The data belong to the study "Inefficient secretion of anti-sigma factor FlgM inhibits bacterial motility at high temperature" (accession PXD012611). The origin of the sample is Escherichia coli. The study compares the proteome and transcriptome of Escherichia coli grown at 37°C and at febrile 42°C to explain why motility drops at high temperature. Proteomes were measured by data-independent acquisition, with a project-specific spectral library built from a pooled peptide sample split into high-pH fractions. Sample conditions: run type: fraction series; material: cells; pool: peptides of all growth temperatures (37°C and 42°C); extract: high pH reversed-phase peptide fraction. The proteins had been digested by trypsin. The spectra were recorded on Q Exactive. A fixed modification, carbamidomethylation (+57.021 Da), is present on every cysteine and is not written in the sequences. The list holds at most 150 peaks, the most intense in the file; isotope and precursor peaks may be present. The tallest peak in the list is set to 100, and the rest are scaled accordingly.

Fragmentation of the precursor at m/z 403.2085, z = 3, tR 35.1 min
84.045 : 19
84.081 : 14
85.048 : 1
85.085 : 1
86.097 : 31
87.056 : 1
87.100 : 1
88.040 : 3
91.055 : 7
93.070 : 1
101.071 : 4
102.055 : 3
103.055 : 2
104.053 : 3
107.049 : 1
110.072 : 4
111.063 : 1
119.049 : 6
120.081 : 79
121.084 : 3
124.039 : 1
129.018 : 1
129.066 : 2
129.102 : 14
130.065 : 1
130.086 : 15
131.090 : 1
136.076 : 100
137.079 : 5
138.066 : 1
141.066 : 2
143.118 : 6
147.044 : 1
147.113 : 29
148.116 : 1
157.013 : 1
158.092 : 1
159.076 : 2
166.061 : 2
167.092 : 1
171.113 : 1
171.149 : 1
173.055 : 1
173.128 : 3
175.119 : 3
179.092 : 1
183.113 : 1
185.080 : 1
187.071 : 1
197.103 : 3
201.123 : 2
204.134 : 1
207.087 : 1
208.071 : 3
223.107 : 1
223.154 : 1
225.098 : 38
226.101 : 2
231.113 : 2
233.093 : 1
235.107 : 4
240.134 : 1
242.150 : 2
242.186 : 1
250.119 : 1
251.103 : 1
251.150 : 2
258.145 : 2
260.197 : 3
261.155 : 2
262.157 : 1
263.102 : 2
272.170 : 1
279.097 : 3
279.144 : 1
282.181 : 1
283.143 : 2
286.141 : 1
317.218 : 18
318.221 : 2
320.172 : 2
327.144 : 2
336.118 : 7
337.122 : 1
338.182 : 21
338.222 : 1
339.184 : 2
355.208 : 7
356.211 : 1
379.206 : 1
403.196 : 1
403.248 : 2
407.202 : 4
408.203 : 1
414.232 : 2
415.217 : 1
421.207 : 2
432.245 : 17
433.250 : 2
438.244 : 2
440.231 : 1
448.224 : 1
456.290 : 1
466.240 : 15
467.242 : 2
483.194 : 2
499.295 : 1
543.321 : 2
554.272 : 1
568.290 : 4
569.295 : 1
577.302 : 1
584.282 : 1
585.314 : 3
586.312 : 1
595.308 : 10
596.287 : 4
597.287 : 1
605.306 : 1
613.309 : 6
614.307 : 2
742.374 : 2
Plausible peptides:
* SHIQFYDGIK (0.99)
Modifications: none | Chemical formula: C56H82N14O16 | Calculated monoisotopic mass: 1206.6033 Da | Explained intensity: 84% | Bond coverage: 8 of 9 | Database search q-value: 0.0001 | Organism: Escherichia coli | Residues the ladder does not order: S1-H2
Peak identities: 84.045 imm. Q-NH3, 84.081 imm. K-NH3, 85.048 imm. Q-NH3 M+1, 85.085 imm. K-NH3 M+1, 86.097 imm. L/I, 87.100 imm. L/I M+1, 88.040 imm. D, 101.071 imm. Q, 110.072 imm. H, 120.081 imm. F, 121.084 imm. F M+1, 129.102 y1-H2O, 130.086 y1-NH3, 131.090 y1-NH3 M+1, 136.076 imm. Y, 137.079 imm. Y M+1, 143.118 int(GI-CO), 147.113 y1, 148.116 y1 M+1, 171.113 int(GI), 173.055 int(DG), 197.103 a2, 207.087 b2-H2O, 223.154 int(HI-CO), 225.098 b2, 226.101 b2 M+1, 242.150 int(IQ), 242.186 y2-H2O, 251.103 int(YD-CO), 251.150 int(HI), 260.197 y2, 279.097 int(YD), 286.141 int(DGI), 317.218 y3, 318.221 y3 M+1, 320.172 b3-H2O, 336.118 int(YDG), 337.122 int(YDG) M+1, 338.182 b3, 339.184 b3 M+1, 379.206 int(HIQ), 414.232 y4-H2O, 415.217 y4-NH3, 432.245 y4, 433.250 y4 M+1, 438.244 a4, 466.240 b4, 467.242 b4 M+1, 577.302 y5-H2O, 585.314 a5, 586.312 a5 M+1, 595.308 y5, 596.287 b5-NH3, 597.287 b5-NH3 M+1, 613.309 b5, 614.307 b5 M+1, 742.374 y6